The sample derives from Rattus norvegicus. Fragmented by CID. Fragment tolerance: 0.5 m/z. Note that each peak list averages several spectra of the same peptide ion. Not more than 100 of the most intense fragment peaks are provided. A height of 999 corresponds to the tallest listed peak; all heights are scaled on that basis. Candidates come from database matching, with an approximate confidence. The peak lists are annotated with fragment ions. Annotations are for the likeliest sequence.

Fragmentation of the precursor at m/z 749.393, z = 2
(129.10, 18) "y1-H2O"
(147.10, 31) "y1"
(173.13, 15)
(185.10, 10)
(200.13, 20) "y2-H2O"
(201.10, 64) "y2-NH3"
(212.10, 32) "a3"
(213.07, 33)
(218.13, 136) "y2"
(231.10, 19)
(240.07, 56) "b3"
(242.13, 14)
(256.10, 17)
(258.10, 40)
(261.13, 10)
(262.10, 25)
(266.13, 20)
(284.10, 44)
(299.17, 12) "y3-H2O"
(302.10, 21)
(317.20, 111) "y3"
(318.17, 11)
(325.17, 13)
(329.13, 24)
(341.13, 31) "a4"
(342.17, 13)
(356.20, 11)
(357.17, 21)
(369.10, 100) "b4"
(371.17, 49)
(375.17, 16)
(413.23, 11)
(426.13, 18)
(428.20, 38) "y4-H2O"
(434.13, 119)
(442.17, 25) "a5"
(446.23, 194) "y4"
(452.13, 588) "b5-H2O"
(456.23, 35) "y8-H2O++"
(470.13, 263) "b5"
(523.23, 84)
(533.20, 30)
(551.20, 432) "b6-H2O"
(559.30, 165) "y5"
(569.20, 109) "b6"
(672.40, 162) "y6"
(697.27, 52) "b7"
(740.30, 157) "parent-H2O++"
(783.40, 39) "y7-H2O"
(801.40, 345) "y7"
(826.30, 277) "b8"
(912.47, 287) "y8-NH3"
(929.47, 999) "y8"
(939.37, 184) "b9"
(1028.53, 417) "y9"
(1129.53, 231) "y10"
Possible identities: {"Q[-17.0265]GAETVQELLEVAK": 0.99}
Modifications: cyclisation to pyroglutamate on Q1
Calculated monoisotopic mass: 1496.7722 Da
Backbone bonds with an ion: 11 of 13
Source protein: Ectonucleoside triphosphate diphosphohydrolase 5 (Entpd5, Q6P6S9)
Location: 98-111
Order not shown by the fragments: Q1-A3